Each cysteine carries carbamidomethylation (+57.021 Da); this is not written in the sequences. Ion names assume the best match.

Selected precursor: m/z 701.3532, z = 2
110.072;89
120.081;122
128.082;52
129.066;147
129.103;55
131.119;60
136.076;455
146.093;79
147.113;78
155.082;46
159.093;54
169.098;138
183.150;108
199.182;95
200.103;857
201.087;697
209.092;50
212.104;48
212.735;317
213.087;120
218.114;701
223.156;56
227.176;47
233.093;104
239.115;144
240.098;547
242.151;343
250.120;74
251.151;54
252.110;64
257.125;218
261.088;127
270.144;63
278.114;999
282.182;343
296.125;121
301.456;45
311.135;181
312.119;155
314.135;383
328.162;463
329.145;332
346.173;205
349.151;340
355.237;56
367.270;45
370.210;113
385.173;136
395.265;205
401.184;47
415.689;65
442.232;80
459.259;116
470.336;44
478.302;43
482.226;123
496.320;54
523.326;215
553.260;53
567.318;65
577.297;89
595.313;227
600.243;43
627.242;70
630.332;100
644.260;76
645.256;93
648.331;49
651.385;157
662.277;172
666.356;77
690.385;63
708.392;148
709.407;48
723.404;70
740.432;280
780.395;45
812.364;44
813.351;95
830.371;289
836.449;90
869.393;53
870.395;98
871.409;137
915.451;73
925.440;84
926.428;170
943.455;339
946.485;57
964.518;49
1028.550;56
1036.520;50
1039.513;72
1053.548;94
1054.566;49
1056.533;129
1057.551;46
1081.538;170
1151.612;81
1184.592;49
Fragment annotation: 136.076 imm. Y; 169.098 internal-AP; 199.182 internal-LL-CO; 200.103 y2-H2O; 201.087 y2-NH3; 213.087 internal-PD; 218.114 y2; 227.176 internal-LL; 242.151 internal-LQ; 250.120 a2; 257.125 internal-QQ; 261.088 b2-NH3; 270.144 internal-TPA; 278.114 b2; 282.182 internal-PAL; 296.125 internal-PDT-H2O; 314.135 internal-PDT; 328.162 y3-H2O; 329.145 y3-NH3; 346.173 y3; 349.151 b3; 355.237 internal-LLQ; 370.210 internal-LQQ; 385.173 internal-APDT; 395.265 internal-PALL; 442.232 y4-NH3; 459.259 y4; 482.226 internal-PDTPA; 523.326 internal-PALLQ; 595.313 internal-PDTPAL; 645.256 b6-NH3; 651.385 internal-PALLQQ; 662.277 b6; 723.404 y7-NH3; 740.432 y7; 812.364 b8-H2O; 813.351 b8-NH3; 830.371 b8; 925.440 b9-H2O; 926.428 b9-NH3; 943.455 b9; 1028.550 a10; 1039.513 b10-NH3; 1056.533 b10; 1184.592 b11
Ranking:
#1 YNAPDTPALLQQA 0.99
PTMs: none; Molecular formula: C62H96N16O21; Monoisotopic mass: 1400.6936 Da; Mass error: -1.2 ppm; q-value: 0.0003; Taxon: Danio rerio; Termini: one end was not made by the enzyme; Stretches of unproven order: Y1-N2, P4-T6, P7-A8, Q12-A13

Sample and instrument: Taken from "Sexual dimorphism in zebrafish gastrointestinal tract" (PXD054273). Origin (species): Danio rerio. Sample details: material: gastrointestinal tract. Proteins were proteolysed with trypsin. The measurements used Q Exactive HF as the mass spectrometer and HCD for fragmentation.